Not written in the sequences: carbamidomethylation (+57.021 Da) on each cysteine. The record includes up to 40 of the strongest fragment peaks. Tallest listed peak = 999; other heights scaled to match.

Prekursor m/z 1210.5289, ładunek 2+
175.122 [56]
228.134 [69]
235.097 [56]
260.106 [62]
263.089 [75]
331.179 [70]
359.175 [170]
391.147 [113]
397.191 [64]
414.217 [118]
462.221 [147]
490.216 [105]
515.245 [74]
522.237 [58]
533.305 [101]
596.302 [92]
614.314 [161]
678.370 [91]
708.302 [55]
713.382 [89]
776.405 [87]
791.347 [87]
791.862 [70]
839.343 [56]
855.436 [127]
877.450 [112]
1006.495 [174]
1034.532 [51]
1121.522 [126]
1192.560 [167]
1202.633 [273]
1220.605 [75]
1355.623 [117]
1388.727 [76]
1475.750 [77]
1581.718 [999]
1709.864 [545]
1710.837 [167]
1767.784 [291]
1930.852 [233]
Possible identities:
#1 MMAGVYGEPEYADETGWSSLAR (prob. 99%)
PTMs: none
Chemical formula: C105H154N26O36S2
Calculated mass: 2419.0460 Da
Matched intensity: 56%
Bonds covered: 12 of 21
Protein: glutamine--fructose-6-phosphate transaminase (isomerizing) (NEMVEDRAFT_v1g175439, A7SXV0)
Location: 226-247
Precursor neutral mass: 2419.043 Da
Order not fixed by the main ion series: A3-G4, G7-E8, P9-E10, G16-W17, S18-R22
Peak labels: 1581.718 -> y14; 1767.784 -> y16; 1930.852 -> y17; 1006.495 -> y9; 359.175 -> int MAGV; 1192.560 -> y11; 462.221 -> a5; 1121.522 -> y10; 1355.623 -> y12; 391.147 -> b4; 877.450 -> y8; 490.216 -> b5; 533.305 -> y5; 776.405 -> y7; 263.089 -> b2; 228.134 -> int AGV; 260.106 -> int MAG; 839.343 -> b8

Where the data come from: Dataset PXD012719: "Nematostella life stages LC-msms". Sample source (organism): Nematostella vectensis. Peptides were generated by digestion with trypsin. Run on Q Exactive, fragmented with HCD.